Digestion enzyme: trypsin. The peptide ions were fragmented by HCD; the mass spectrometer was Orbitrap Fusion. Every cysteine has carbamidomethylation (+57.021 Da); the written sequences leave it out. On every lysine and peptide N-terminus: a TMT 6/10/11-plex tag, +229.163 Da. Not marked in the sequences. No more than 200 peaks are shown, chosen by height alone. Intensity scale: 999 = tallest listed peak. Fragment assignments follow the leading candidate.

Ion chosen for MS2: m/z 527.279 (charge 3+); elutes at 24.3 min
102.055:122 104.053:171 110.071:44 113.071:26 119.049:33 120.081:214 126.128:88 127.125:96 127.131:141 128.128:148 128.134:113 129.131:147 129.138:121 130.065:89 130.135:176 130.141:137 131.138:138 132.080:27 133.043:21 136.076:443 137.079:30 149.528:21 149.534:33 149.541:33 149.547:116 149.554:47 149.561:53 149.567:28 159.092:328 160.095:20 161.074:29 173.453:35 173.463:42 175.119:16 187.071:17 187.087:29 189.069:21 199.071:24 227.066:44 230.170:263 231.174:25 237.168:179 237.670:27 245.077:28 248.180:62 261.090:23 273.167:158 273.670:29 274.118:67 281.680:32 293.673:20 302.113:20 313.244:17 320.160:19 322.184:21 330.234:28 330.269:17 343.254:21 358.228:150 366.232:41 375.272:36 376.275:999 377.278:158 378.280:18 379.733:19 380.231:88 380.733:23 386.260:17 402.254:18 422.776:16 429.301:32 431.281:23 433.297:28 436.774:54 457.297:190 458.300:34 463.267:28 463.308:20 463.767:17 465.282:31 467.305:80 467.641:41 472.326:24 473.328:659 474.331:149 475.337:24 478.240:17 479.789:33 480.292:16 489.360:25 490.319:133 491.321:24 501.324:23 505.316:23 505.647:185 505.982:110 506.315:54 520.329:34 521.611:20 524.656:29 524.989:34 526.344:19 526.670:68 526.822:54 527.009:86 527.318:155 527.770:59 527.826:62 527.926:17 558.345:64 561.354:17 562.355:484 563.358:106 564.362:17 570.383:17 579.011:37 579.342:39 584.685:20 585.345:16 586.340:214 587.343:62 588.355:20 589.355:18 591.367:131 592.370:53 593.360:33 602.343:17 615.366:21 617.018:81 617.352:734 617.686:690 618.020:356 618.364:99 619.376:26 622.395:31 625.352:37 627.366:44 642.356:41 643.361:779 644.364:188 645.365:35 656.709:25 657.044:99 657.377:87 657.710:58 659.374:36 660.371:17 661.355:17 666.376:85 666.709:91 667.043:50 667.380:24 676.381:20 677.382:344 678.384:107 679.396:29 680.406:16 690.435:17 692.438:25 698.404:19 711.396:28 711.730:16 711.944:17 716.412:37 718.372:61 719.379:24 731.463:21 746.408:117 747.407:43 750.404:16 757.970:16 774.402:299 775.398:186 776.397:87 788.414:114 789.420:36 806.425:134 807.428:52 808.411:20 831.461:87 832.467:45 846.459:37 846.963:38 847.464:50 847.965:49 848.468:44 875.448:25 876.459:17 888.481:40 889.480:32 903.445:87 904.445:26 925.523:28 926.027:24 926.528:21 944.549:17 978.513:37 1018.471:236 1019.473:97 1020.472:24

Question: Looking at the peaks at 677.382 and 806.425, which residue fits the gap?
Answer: Difference 129.043, in line with glutamate (E) (residue mass 129.043).

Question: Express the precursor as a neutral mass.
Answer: First m/z − 1.00728, then × 3: 1578.815 Da.

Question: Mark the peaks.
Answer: 376.275 (y1), 562.355 (y2), 281.680 (y2++), 677.382 (y3), 806.425 (y4), 358.228 (b1), 457.297 (b2), 586.340 (b3), 643.361 (b4), 774.402 (b5), 903.445 (b6), 1018.471 (b7), 273.167 (y2-NH3++), 659.374 (y3-H2O), 788.414 (y4-H2O), 625.352 (b4-H2O), 330.234 (a1), 429.301 (a2), 558.345 (a3), 615.366 (a4), 746.408 (a5), 875.448 (a6), 161.074 (int(GM-CO)), 187.071 (int(EG)), 189.069 (int(GM)), 227.066 (int(ED-H2O)), 245.077 (int(ED)), 261.090 (int(ME)), 274.118 (int(DW-CO)), 302.113 (int(DW)), 102.055 (immonium E), 104.053 (immonium M), 159.092 (immonium W), 230.170 (intact tag), 126.128 (reporter ion), 127.125 (reporter ion), 127.131 (reporter ion), 128.128 (reporter ion), 128.134 (reporter ion), 129.131 (reporter ion), 129.138 (reporter ion), 130.135 (reporter ion), 130.141 (reporter ion), 131.138 (reporter ion), 160.095 (immonium W isotope), 231.174 (intact tag isotope), 273.670 (y2-NH3++ isotope), 377.278 (y1 isotope), 378.280 (y1 2nd isotope), 458.300 (b2 isotope), 563.358 (y2 isotope), 564.362 (y2 2nd isotope), 587.343 (b3 isotope), 644.364 (b4 isotope), 645.365 (b4 2nd isotope), 660.371 (y3-H2O isotope), 678.384 (y3 isotope), 747.407 (a5 isotope), 789.420 (y4-H2O isotope), 807.428 (y4 isotope), 876.459 (a6 isotope), 904.445 (b6 isotope), 1019.473 (b7 isotope), 1020.472 (b7 2nd isotope)

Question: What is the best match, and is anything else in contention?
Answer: QVEGMEDWK [almost certain]

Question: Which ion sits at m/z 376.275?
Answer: Identity of m/z 376.275: y1 - the last residue (K), charge 1+.